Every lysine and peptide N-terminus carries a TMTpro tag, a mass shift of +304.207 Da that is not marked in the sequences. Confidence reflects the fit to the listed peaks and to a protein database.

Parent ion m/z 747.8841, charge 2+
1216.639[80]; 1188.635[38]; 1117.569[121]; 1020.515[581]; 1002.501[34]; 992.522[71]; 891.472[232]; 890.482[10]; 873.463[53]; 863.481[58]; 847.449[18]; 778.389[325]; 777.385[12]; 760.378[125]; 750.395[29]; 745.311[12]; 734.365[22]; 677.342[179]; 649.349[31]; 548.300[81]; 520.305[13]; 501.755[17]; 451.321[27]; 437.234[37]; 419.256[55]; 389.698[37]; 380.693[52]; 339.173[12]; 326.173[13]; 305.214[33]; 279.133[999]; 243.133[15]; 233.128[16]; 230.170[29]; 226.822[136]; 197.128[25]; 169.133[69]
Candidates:
  NEETLEPVPY - 99%
PTMs: only the fixed ones
Elemental formula: C61[13C]7H104N12[15N]2O23
Monoisotopic mass: 1493.7574 Da
Bond coverage: 8 of 9
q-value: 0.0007
Termini: one end was not made by the enzyme
Order taken from the database: P9-Y10
Ions assigned: 279.133 -> y2, 1020.515 -> b6, 778.389 -> b4, 891.472 -> b5, 677.342 -> b3, 760.378 -> b4-H2O, 1117.569 -> b7, 548.300 -> b2, 1216.639 -> b8, 992.522 -> a6, 169.133 -> int. PV-CO, 863.481 -> a5, 419.256 -> b1, 873.463 -> b5-H2O, 1188.635 -> a8, 1002.501 -> b6-H2O, 305.214 -> cleaved tag, 649.349 -> a3, 750.395 -> a4, 197.128 -> int. PV, 243.133 -> int. LE, 520.305 -> a2, 326.173 -> int. EPV

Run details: Digested with trypsin. Instrument = Orbitrap Fusion Lumos.